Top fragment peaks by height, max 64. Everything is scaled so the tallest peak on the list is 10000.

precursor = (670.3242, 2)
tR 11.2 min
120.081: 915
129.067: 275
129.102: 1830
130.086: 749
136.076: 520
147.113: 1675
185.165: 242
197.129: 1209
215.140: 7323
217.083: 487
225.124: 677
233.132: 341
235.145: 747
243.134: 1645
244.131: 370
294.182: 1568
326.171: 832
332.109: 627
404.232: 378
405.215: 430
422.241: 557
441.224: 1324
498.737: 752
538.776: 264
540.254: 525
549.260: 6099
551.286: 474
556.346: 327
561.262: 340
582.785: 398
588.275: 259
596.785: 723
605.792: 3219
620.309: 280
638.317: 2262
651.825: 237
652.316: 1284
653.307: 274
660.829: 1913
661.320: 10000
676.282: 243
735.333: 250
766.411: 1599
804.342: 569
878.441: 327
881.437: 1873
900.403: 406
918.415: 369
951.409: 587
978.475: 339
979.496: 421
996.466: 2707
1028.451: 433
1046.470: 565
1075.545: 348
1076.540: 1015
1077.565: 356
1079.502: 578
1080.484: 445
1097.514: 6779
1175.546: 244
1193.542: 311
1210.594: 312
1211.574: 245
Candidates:
1. EITDDKSEQFK - 0.99
PTMs: none
Explained intensity: 77%
Cleavages seen: 10 of 10
Species: Methanococcus maripaludis
Neutral mass: 1338.634 Da
Order taken from the database: none
Matched peaks: imm(F) (120.081), y1-H2O+ (129.102), y1-NH3+ (130.086), y1+ (147.113), a2+ (215.140), int(TD) (217.083), b2-H2O+ (225.124), b2+ (243.134), int(DK) (244.131), y2+ (294.182), b3-H2O+ (326.171), int(TDD) (332.109), y3-H2O+ (404.232), y3-NH3+ (405.215), y3+ (422.241), y7++ (441.224), y8++ (498.737), y9-H2O++ (540.254), y9++ (549.260), y4+ (551.286), y5-H2O+ (620.309), y5+ (638.317), p-H2O++ (661.320), y6+ (766.411), y7+ (881.437), b8-H2O+ (900.403), b8+ (918.415), y8+ (996.466), b9-H2O+ (1028.451), b9+ (1046.470), y9-H2O+ (1079.502), y9-NH3+ (1080.484), y9+ (1097.514), b10+ (1193.542), y10+ (1210.594)

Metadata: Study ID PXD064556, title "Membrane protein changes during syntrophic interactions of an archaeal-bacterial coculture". The study covers Nitratidesulfovibrio vulgaris str. Hildenborough and Methanococcus maripaludis S2. Experimental condition: treatment: monoculture; material: whole cells; medium: CCMA medium, anaerobic, 37 °C; time: stationary phase. The peptides come from proteins digested with trypsin. The spectra come from Orbitrap Exploris 480, and fragmentation was by HCD.